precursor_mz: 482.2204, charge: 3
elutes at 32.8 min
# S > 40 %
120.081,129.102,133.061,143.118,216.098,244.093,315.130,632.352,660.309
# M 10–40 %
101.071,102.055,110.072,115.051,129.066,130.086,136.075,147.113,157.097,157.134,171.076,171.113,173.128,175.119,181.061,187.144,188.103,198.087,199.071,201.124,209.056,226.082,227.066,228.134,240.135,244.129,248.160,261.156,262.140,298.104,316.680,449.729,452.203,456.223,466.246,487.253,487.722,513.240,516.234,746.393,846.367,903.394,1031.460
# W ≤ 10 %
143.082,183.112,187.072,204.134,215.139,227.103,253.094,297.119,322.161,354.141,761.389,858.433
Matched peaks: 147.113 = y1 +K, 262.140 = y2 +D, 456.223 = y4 +GH, 513.240 = y5 +G, 660.309 = y6 +F, 846.367 = y8 +GE, 903.394 = y9 +G, 452.203 = y9^2, 487.722 = y10^2 +A, 1031.460 = y11 +G, 516.234 = y11^2, 244.093 = b2 +DQ, 315.130 = b3 +A, 129.102 = y1-H2O, 130.086 = y1-NH3, 244.129 = y2-H2O, 226.082 = b2-H2O, 227.066 = b2-NH3, 297.119 = b3-H2O, 298.104 = b3-NH3, 216.098 = a2, 115.051 = GG internal, 129.066 = GA internal, 143.118 = AV-CO internal, 157.097 = VG internal, 171.113 = AV internal, 187.072 = GE internal, 228.134 = AVG internal, 253.094 = HD internal, 101.071 = imm Q, 102.055 = imm E, 110.072 = imm H, 120.081 = imm F
Suggested sequence: DQAVGAGGEFGGHDK
Estimated confidence: high, 99%
Could also be: n/a
Modified residues: none
Calculated mass: 1443.6379 Da
Matched intensity: 63%
Backbone bonds with an ion: 11 of 14
Measured neutral mass: 1443.639 Da
Stretches of unproven order: D1-Q2, G8-E9, G12-H13

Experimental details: The sample was prepared from Mus musculus. The proteins had been digested by trypsin. Spectra from Q Exactive, fragmentation method HCD.